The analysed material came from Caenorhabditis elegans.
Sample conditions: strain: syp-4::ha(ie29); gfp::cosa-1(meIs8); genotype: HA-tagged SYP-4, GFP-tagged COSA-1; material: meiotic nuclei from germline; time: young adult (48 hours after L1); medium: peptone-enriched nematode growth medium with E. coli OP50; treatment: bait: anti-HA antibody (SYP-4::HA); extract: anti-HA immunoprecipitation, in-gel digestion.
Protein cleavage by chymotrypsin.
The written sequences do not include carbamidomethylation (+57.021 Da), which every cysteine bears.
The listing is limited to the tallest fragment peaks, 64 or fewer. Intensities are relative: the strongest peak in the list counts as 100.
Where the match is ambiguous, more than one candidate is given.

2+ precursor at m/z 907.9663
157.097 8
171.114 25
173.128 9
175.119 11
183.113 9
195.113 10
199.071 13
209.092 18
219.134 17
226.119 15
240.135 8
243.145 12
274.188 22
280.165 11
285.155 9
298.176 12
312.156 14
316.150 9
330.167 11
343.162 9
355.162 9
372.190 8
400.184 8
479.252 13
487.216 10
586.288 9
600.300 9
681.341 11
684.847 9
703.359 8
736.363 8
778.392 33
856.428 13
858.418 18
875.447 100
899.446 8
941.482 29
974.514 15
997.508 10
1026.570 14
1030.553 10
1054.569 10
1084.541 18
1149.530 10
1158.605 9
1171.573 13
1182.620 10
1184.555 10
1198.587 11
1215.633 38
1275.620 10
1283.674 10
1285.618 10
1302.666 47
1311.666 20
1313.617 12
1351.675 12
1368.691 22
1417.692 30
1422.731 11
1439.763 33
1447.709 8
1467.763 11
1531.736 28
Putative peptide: IGLNDSGGARIQEGVESL
Estimated confidence: near certain, 99%
PTMs: none | Molecular formula: C75H127N23O29 | Theoretical neutral mass: 1813.9170 Da | Mass error: +0.6 ppm | Explained intensity: 44% | Bond coverage: 14 of 17 | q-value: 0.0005 | From protein: Propionyl-CoA carboxylase beta chain, mitochondrial (pccb-1, Q20676) | Position in protein: 152-169 | Taxon: Caenorhabditis elegans | Neutral mass: 1813.918 Da | Residues whose order the peaks leave open: I1-G2, G8-A9, S17-L18
Peak identities:
171.114 b2
219.134 y2
285.155 GLN internal
316.150 VES internal
330.167 y3-H2O
343.162 LND internal
400.184 GLND internal
600.300 b6
684.847 b14^2
899.446 prec-NH3^2
941.482 b10
1026.570 a11
1030.553 y9
1054.569 b11
1158.605 y11
1182.620 b12
1215.633 y12
1283.674 a13
1302.666 y13
1311.666 b13
1368.691 b14
1417.692 y14
1439.763 a15
1467.763 b15
1531.736 y15